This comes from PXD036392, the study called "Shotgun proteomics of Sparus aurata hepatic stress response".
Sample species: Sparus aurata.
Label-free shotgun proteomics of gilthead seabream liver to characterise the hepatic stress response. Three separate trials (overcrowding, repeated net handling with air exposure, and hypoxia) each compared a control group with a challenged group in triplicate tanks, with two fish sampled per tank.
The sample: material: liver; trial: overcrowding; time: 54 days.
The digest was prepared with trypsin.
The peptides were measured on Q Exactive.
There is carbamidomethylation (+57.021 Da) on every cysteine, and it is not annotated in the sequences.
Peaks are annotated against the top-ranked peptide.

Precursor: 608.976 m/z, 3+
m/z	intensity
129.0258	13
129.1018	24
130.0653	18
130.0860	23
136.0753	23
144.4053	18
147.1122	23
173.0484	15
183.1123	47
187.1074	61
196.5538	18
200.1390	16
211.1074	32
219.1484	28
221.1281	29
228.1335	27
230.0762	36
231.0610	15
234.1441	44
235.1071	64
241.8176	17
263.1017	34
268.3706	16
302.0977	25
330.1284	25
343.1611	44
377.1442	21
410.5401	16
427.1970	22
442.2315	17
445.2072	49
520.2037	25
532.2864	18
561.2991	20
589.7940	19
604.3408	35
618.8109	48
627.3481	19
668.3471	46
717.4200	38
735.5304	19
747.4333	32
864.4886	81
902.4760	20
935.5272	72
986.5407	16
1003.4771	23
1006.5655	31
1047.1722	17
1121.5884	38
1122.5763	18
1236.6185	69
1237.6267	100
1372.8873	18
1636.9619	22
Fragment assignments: y1 +K at 147.11, y2 +S at 234.14, y5 +RDV at 604.34, y6 +I at 717.42, y7 +F at 864.49, y8 +A at 935.53, y9 +A at 1006.57, y10 +D at 1121.59, y10 2+ at 561.30, y11 +D at 1236.62, y11 2+ at 618.81, y12 2+ +V at 668.35, b2 +LN at 228.13, b3 +D at 343.16, y1-H2O at 129.10, y1-NH3 at 130.09, b2-NH3 at 211.11, a2 at 200.14, VS internal at 187.11, ND internal at 230.08, DD internal at 231.06, DF-CO internal at 235.11, DF internal at 263.10, DDA internal at 302.10, VDD internal at 330.13, NDF internal at 377.14, FIRD internal at 532.29, y11 isotope at 1237.63
Candidate sequences: {"LNDFVDDAAFIRDVSK": "confident"}
Calculated mass: 1823.9054 Da
Matched intensity: 65%
Backbone bonds with an ion: 12 of 15
Protein: Alpha-1,4 glucan phosphorylase (PYGL, A0A671WE08)
Location: 520-535
Taxon: Sparus aurata
Residues the ladder does not order: L1-N2, R12-V14